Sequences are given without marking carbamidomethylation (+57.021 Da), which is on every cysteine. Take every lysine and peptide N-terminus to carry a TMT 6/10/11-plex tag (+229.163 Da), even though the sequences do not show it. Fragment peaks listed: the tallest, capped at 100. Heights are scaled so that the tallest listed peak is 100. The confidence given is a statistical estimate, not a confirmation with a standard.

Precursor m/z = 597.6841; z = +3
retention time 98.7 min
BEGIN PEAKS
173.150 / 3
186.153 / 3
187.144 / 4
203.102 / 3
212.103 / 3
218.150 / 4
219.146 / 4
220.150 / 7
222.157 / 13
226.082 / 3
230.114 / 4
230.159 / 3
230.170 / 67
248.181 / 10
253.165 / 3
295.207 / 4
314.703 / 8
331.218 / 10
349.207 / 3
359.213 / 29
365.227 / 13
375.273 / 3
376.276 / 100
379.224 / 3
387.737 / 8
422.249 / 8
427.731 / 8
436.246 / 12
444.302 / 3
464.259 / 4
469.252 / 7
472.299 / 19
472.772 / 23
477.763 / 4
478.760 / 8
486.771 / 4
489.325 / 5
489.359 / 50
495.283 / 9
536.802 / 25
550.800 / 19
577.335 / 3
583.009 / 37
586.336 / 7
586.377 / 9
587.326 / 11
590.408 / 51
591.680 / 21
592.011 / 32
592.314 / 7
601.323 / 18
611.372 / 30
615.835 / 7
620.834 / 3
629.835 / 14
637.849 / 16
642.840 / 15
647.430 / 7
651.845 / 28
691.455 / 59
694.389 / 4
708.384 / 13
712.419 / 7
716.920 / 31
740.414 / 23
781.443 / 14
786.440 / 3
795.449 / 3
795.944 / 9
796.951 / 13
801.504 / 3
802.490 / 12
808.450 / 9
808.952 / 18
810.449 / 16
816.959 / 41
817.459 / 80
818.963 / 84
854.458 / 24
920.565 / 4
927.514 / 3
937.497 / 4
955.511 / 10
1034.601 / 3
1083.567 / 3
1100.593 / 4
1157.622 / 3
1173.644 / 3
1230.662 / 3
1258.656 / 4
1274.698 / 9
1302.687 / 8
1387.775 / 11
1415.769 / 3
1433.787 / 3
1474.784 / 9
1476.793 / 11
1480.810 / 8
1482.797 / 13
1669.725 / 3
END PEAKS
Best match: ELRENTQTTIK
Reliability: near certain
Calculated monoisotopic mass: 1790.0304 Da | Intensity explained: 54% | Cleavages seen: 10 of 10 | Source protein: Heterogeneous nuclear ribonucleoprotein K (HNRNPK, P61978) | Protein positions: 169-179 | Species: Homo sapiens | Order taken from the database: none
Peaks accounted for: 376.28 = y(1) | 489.36 = y(2) | 590.41 = y(3) | 691.46 = y(4) | 920.57 = y(6) | 1034.60 = y(7) | 716.92 = y(10)²⁺ | 359.21 = b(1) | 472.30 = b(2) | 314.70 = b(3)²⁺ | 379.22 = b(4)²⁺ | 436.25 = b(5)²⁺ | 486.77 = b(6)²⁺ | 1100.59 = b(7) | 550.80 = b(7)²⁺ | 601.32 = b(8)²⁺ | 1302.69 = b(9) | 651.85 = b(9)²⁺ | 1415.77 = b(10) | 708.38 = b(10)²⁺ | 801.50 = y(5)-H2O | 802.49 = y(5)-NH3 | 611.37 = b(3)-NH3 | 740.41 = b(4)-NH3 | 854.46 = b(5)-NH3 | 427.73 = b(5)-NH3²⁺ | 955.51 = b(6)-NH3 | 477.76 = b(6)-H2O²⁺ | 1083.57 = b(7)-NH3 | 592.31 = b(8)-H2O²⁺ | 642.84 = b(9)-H2O²⁺ | 331.22 = a(1) | 444.30 = a(2) | 1274.70 = a(9) | 1387.78 = a(10) | 591.68 = p-H2O³⁺ | 592.01 = p-NH3³⁺ | 203.10 = internal TT | 212.10 = internal TQ-H2O | 230.11 = internal TQ | 230.17 = intact tag

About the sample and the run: Species sampled: Homo sapiens. Sample conditions: material: lung tissue; clinical group: never-smoker lung adenocarcinoma without EGFR or ALK alteration; extract: tryptic peptides, high-pH reversed-phase fraction, global proteome; fraction: 11. The digest was prepared with trypsin. Acquisition details: instrument Q Exactive, fragmentation HCD.